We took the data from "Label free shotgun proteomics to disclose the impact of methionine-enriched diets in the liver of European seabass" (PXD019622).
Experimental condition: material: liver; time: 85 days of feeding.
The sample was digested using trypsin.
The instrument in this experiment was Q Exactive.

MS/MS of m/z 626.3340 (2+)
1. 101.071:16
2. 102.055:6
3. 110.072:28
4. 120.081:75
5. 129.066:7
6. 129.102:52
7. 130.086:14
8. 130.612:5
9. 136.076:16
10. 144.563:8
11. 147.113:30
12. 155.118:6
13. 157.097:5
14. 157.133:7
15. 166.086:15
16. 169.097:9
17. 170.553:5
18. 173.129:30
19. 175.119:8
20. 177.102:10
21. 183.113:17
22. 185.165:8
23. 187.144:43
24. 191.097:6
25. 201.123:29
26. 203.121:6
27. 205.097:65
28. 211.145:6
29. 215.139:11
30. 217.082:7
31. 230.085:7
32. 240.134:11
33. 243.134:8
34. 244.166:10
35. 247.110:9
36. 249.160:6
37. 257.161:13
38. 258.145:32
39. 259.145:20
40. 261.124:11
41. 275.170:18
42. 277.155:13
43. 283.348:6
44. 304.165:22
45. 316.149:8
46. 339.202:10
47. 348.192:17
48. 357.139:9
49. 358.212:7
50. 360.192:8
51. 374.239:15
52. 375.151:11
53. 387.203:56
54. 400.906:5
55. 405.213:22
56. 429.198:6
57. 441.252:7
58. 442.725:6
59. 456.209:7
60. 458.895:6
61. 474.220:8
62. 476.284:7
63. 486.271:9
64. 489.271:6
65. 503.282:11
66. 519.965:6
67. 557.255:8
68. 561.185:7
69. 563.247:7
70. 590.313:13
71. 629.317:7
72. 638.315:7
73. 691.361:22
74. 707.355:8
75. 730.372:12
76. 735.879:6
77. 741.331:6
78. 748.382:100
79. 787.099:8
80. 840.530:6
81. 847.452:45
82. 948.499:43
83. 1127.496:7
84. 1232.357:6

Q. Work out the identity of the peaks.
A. 101.071 [imm Q], 102.055 [imm E], 120.081 [imm F], 129.102 [y1-H2O], 130.086 [y1-NH3], 147.113 [y1], 157.097 [int. GV], 173.129 [int. VT-CO], 177.102 [a2], 183.113 [int. VT-H2O], 201.123 [int. VT], 205.097 [b2], 217.082 [int. SE], 257.161 [y2-H2O], 258.145 [y2-NH3], 275.170 [y2], 304.165 [b3], 316.149 [int. SEV], 374.239 [y3], 375.151 [int. GTSE], 387.203 [b4-H2O], 405.213 [b4], 486.271 [b5-H2O], 503.282 [y4], 590.313 [y5], 691.361 [y6], 730.372 [y7-H2O], 748.382 [y7], 847.452 [y8], 948.499 [y9]

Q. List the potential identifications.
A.
1. FGVTVGTSEVQK: 99%

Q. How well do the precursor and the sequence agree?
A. Theoretical m/z = 626.3326, thus error = +2.2 ppm.

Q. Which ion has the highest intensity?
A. The peak at m/z 748.382 comes from y7, that is, the last 7 residues (GTSEVQK), charge 1+.